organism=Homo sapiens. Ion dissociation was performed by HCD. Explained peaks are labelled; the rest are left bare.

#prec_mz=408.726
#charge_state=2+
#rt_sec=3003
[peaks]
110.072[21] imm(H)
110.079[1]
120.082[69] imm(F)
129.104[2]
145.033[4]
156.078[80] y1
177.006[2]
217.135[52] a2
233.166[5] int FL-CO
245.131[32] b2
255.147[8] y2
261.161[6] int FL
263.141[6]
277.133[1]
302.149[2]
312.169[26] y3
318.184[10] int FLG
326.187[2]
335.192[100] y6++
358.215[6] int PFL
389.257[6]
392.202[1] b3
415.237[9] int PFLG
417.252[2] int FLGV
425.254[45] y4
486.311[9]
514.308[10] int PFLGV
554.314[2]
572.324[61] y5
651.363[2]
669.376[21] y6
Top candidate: FPFLGVH 99%
Calculated mass: 815.4330 Da | Protein match: L-2-hydroxyglutarate dehydrogenase, mitochondrial (L2HGDH, Q9H9P8) | Protein positions: 308-314 | Organism: Homo sapiens | Stretches of unproven order: none